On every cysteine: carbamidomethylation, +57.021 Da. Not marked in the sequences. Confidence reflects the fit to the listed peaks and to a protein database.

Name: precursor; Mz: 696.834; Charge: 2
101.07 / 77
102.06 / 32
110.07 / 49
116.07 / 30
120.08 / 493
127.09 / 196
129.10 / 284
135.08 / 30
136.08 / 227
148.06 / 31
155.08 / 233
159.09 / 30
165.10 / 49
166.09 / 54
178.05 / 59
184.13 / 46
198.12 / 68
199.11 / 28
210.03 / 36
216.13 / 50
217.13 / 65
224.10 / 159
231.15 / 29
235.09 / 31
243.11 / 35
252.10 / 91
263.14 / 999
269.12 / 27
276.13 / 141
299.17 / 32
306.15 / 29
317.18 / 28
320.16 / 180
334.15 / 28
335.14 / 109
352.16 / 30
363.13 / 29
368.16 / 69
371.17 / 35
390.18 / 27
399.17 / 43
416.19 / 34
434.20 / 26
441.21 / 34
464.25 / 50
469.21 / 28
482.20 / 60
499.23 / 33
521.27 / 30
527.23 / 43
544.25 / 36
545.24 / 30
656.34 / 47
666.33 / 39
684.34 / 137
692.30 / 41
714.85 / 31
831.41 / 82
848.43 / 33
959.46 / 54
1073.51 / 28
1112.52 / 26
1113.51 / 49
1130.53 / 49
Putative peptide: KSTFGYFQNGPF (0.99)
Modifications: none | Calculated monoisotopic mass: 1391.6510 Da | Explained intensity: 70% | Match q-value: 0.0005 | Observed mass: 1391.653 Da | Termini: one end was not made by the enzyme | Order not shown by the fragments: K1-S2
Peak labels:
101.07 / 77 "Imm-Q"
102.06 / 32 "unknown"
110.07 / 49 "unknown"
116.07 / 30 "unknown"
120.08 / 493 "Imm-F"
127.09 / 196 "internal-GP-CO"
129.10 / 284 "unknown"
135.08 / 30 "unknown"
136.08 / 227 "Imm-Y"
148.06 / 31 "unknown"
155.08 / 233 "internal-GP"
159.09 / 30 "unknown"
165.10 / 49 "unknown"
166.09 / 54 "y1"
178.05 / 59 "unknown"
184.13 / 46 "unknown"
198.12 / 68 "b2-H2O"
199.11 / 28 "b2-NH3"
210.03 / 36 "unknown"
216.13 / 50 "b2"
217.13 / 65 "unknown"
224.10 / 159 "unknown"
231.15 / 29 "unknown"
235.09 / 31 "unknown"
243.11 / 35 "internal-QN"
252.10 / 91 "unknown"
263.14 / 999 "y2"
269.12 / 27 "internal-NGP"
276.13 / 141 "internal-FQ"
299.17 / 32 "b3-H2O"
306.15 / 29 "internal-TFG"
317.18 / 28 "b3"
320.16 / 180 "y3"
334.15 / 28 "unknown"
335.14 / 109 "unknown"
352.16 / 30 "unknown"
363.13 / 29 "unknown"
368.16 / 69 "internal-FGY"
371.17 / 35 "unknown"
390.18 / 27 "internal-FQN"
399.17 / 43 "unknown"
416.19 / 34 "y4-H2O"
434.20 / 26 "y4"
441.21 / 34 "unknown"
464.25 / 50 "b4"
469.21 / 28 "internal-TFGY"
482.20 / 60 "unknown"
499.23 / 33 "unknown"
521.27 / 30 "b5"
527.23 / 43 "unknown"
544.25 / 36 "unknown"
545.24 / 30 "y5-NH3"
656.34 / 47 "a6"
666.33 / 39 "b6-H2O"
684.34 / 137 "b6"
692.30 / 41 "y6-NH3"
714.85 / 31 "unknown"
831.41 / 82 "b7"
848.43 / 33 "unknown"
959.46 / 54 "b8"
1073.51 / 28 "b9"
1112.52 / 26 "b10-H2O"
1113.51 / 49 "b10-NH3"
1130.53 / 49 "b10"

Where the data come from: Source organism: Macrostomum lignano. Recorded for this sample: strain: DV1; material: tail tissue; extract: deglycosylated. The proteins were cleaved with Lys-N. The mass spectrometer used was Q Exactive, with HCD as the fragmentation method.